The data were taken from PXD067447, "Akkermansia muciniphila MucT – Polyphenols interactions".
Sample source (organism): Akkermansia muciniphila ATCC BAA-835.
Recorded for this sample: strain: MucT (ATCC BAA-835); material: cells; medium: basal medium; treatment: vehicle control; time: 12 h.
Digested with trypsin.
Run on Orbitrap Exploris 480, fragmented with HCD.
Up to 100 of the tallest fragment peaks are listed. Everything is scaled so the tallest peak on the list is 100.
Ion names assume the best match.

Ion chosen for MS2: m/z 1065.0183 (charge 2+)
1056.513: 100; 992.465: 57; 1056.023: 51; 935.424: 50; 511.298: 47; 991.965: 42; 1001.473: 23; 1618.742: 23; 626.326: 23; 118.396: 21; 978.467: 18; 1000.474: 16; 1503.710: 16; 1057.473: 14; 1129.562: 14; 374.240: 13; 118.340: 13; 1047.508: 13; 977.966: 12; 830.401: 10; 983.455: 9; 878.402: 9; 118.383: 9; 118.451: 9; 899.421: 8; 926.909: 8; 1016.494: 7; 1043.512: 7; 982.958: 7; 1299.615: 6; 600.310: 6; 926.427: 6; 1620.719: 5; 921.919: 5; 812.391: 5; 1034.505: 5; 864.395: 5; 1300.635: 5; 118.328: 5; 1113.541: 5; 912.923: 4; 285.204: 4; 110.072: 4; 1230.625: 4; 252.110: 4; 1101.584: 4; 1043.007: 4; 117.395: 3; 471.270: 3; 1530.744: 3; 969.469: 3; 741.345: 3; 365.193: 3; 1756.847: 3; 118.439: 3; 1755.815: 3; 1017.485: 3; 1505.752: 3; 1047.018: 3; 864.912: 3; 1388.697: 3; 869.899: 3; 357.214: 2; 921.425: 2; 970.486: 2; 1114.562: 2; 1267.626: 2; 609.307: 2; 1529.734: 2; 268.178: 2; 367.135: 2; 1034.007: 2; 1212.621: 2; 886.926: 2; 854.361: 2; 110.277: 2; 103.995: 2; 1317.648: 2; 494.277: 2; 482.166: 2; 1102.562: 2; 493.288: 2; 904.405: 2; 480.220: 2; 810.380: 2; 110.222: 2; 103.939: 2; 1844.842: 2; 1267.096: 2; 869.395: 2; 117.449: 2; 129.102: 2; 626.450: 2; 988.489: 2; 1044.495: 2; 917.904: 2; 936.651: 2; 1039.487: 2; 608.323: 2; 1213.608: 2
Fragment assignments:
374.240 y3
511.298 y4
626.326 y5
741.345 y6
812.391 y7
899.421 y8
1000.474 y9
1113.541 y10
1299.615 y11
1529.734 y13
1844.842 y16
285.204 b2
471.270 b4
600.310 b5
830.401 b7
1016.494 b8
1129.562 b9
1230.625 b10
1317.648 b11
1388.697 b12
1503.710 b13
1618.742 b14
1755.815 b15
878.402 b15(2+)
935.424 b16(2+)
991.965 b17(2+)
129.102 y1-18
357.214 y3-17
493.288 y4-18
494.277 y4-17
608.323 y5-18
609.307 y5-17
983.455 y9-17
992.465 y17-17(2+)
268.178 b2-17
1212.621 b10-18
1213.608 b10-17
1300.635 b11-17
869.395 b15-18(2+)
869.899 b15-17(2+)
926.427 b16-18(2+)
926.909 b16-17(2+)
982.958 b17-18(2+)
988.489 a8
1056.023 parent-18(2+)
1056.513 parent-17(2+)
252.110 int(HN)
365.193 int(HNI)
367.135 int(DHN)
480.220 int(DHNI)
482.166 int(DDHN)
110.072 imm(H)
1530.744 y13+i
Likeliest peptide: KRGEETEWITSADDHNIK
Probability correct: 0.99
Alternative assignments: none
Modified residues: none; Calculated monoisotopic mass: 2128.0185 Da; Mass error: +1.7 ppm; Intensity explained: 72%; Bonds covered: 14 of 17; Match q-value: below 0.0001; Species: Akkermansia muciniphila; Observed mass: 2128.022 Da; Order not fixed by the main ion series: K1-R2, G3-E4, T6-E7